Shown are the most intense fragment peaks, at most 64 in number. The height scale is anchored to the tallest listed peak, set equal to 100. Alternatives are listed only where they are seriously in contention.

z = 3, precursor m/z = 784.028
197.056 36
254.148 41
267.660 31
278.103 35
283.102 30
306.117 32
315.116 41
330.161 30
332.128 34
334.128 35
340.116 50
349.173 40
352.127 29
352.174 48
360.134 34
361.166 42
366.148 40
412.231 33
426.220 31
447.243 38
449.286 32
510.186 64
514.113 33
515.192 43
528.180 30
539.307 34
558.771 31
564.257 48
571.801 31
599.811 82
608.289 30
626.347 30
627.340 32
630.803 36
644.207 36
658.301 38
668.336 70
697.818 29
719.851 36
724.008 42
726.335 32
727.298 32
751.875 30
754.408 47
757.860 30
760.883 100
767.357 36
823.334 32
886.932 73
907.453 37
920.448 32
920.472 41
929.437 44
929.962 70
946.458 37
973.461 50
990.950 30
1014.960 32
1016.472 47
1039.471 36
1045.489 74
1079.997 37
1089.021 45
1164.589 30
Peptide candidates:
  SSSGSSSSYGQHGSGSRQSLGHGR (strong, 90%)
Mods: none | Molecular formula: C91H144N36O38 | Calculated monoisotopic mass: 2349.0442 Da | Cleavages seen: 9 of 23 | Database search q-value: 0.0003 | From protein: Hornerin (HRNR, Q86YZ3) | Residues: 275-298 | Species: Homo sapiens | Observed mass: 2349.062 Da | Order not fixed by the main ion series: S1-G4, S7-Y9, G10-Q11, G13-R17, G21-R24
Matched peaks:
y3-NH3: 352.174
y4: 426.220
y8-NH3++: 447.243
y5: 539.307
y12++: 599.811
y6: 626.347
y13++: 668.336
y15-H2O++: 751.875
y7: 754.408
y15++: 760.883
y18-H2O++: 920.448
y18++: 929.437
y20++: 1016.472
y22-NH3++: 1079.997

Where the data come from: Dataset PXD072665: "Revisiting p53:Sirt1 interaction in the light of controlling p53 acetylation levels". The sample was prepared from Homo sapiens. Protease: trypsin.